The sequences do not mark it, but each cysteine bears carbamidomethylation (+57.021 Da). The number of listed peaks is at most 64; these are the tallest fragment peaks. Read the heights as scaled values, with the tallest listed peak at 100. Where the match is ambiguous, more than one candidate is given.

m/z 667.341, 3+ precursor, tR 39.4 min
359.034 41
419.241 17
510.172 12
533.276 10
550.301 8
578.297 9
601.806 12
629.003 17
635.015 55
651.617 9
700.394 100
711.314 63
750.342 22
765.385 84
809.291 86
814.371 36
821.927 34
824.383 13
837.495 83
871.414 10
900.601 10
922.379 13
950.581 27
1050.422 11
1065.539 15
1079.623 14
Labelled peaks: 837.495 -> y7; 950.581 -> y8 +L; 510.172 -> b4; 809.291 -> b8; 922.379 -> b9 +I; 750.342 -> b14^2; 814.371 -> b15^2 +Q; 711.314 -> b8-H3PO4; 1065.539 -> b11-H3PO4; 533.276 -> b11-H3PO4^2; 601.806 -> b12-H3PO4^2; 765.385 -> b15-H3PO4^2; 821.927 -> b16-H3PO4^2
Sequence: RAS[+79.9663]DGGANIQLHAQQLLK
Confidence: very high
Mods: phosphorylation on S3; Monoisotopic mass: 1999.0000 Da; Intensity explained: 61%; Bond coverage: 7 of 17; Protein match: Serine/threonine-protein kinase SIK3 (SIK3, Q9Y2K2); Protein's organism: Homo sapiens; Precursor neutral mass: 1999.001 Da; Order not shown by the fragments: R1-D4, G5-N8, H12-Q14, L16-K18

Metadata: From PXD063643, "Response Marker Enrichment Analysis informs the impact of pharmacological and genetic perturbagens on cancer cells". Biological source: Homo sapiens. Recorded for this sample: strain: MV4-11; material: acute myeloid leukaemia cell line cells; health: acute myeloid leukaemia; treatment: cytarabine; dose: 2 µM; time: 6 h; extract: phosphopeptide enrichment (TiO2). Digestion protease: trypsin. Note that the instrument was Q Exactive.